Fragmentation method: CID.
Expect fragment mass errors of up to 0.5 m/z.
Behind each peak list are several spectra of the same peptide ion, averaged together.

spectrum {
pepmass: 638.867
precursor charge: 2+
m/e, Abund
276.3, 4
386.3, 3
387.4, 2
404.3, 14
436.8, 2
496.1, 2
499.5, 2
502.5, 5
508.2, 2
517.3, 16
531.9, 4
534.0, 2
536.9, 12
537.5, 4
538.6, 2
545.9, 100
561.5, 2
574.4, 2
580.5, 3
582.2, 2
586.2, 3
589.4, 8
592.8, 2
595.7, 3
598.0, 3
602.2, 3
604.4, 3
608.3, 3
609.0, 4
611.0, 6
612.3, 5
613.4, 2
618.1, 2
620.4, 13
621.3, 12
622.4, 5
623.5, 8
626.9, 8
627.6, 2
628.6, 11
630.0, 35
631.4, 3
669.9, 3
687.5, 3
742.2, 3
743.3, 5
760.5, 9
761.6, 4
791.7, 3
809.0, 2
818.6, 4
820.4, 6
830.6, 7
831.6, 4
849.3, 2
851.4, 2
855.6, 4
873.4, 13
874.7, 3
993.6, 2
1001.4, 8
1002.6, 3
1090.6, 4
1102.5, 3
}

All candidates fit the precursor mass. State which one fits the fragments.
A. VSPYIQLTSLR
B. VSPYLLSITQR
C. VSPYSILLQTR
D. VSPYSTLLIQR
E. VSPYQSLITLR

VSPYSILLQTR, listed as C. Matches (b and y ions) = 6 for A, 11 for B, 15 for C, 8 for D and 7 for E.

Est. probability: 99%
Interpreted peaks: {"276.3": "y2", "404.3": "y3", "517.3": "y4", "830.6": "y7", "1090.6": "y9", "545.9": "y9++", "589.4": "y10++", "760.5": "b7", "873.4": "b8", "1102.5": "b10", "612.3": "y5-H2O", "536.9": "y9-H2O++", "855.6": "b8-H2O", "630.0": "precursor-H2O++", "761.6": "b7 isotope", "831.6": "y7 isotope"}